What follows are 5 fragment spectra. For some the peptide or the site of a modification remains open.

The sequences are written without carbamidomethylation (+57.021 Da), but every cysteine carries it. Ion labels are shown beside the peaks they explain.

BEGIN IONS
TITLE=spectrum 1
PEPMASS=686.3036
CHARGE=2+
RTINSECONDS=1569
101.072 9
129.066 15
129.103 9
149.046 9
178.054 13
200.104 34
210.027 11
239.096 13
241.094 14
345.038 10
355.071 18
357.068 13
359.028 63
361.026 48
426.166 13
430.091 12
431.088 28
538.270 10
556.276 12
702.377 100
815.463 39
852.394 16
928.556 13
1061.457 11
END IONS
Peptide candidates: none found

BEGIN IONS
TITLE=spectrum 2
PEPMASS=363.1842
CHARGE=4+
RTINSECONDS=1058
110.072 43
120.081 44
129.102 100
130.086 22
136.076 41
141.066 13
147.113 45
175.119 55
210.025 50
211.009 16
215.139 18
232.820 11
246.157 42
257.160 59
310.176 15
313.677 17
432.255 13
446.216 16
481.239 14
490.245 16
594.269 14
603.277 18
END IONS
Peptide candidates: unidentified

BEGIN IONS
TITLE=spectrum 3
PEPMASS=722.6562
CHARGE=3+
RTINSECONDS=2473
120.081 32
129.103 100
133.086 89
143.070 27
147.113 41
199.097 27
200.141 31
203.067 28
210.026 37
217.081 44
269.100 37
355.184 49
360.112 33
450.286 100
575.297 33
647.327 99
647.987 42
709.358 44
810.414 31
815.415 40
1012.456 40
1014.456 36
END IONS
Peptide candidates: no peptide assigned

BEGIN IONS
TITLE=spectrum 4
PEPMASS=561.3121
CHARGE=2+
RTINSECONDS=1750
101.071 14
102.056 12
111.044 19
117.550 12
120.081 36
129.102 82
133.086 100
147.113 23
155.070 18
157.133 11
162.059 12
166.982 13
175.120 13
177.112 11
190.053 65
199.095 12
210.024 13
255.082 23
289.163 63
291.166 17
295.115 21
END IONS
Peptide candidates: no confident match

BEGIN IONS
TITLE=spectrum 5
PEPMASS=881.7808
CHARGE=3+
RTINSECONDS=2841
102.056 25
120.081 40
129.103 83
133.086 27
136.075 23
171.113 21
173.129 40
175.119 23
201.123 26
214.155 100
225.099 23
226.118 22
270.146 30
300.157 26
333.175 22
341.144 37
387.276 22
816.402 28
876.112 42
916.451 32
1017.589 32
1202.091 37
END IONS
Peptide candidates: none found

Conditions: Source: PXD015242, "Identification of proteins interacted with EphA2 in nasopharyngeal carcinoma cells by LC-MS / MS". The biological source of the sample is Homo sapiens. NP-40 lysates of 5-8F cells; anti-EphA2 co-immunoprecipitation with Protein G-Sepharose; SDS-PAGE with Coomassie staining; gel bands excised and in-gel trypsin digested; nanoLC-MS/MS on Q Exactive; Mascot search against Swiss-Prot human. Protease: trypsin. Acquired on Q Exactive with HCD.